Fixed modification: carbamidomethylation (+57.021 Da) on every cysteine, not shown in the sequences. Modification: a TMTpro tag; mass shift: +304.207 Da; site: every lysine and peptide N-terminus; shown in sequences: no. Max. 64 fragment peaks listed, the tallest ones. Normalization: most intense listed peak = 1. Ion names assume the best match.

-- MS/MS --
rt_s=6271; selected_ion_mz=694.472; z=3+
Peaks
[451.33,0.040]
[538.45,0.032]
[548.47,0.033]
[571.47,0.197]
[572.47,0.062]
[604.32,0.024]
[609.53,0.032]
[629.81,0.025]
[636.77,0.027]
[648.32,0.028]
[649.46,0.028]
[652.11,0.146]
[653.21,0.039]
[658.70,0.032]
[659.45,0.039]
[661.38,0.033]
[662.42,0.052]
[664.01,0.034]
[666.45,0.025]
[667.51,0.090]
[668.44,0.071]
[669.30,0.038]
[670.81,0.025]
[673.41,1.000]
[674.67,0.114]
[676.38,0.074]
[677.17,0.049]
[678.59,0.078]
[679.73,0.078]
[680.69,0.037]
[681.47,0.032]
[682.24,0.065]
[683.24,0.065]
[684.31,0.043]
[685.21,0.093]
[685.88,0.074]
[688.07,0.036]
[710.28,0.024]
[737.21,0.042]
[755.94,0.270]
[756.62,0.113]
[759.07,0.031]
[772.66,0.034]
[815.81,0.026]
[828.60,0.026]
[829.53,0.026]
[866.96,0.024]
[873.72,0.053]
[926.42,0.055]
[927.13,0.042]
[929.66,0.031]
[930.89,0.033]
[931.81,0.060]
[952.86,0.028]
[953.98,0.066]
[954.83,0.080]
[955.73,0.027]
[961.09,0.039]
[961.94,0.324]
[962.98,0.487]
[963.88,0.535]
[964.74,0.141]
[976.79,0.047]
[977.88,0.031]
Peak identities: 571.47 = y5 | 673.41 = y9^2 | 963.88 = b3 | 755.94 = b5^2 | 572.47 = y5 13C | 964.74 = b3 13C
Peptide call: KLIKDGLIIR
Reliability: 70%
Other contenders: none of these 30%
Observed mass: 2080.394 Da

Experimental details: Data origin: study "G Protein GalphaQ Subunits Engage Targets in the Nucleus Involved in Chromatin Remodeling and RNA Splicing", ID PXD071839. The sample was sourced from Homo sapiens. Conditions of this sample: strain: HEK293A; material: cells; extract: streptavidin pulldown of biotinylated proteins; multiplexed conditions: Galphaq(Q209L)-TurboID, Galphaq(wild type)-TurboID, TurboID-CaaX control. The digest was prepared with trypsin. Acquisition: CID on Orbitrap Fusion. Fragment m/z values are accurate only to about 0.5.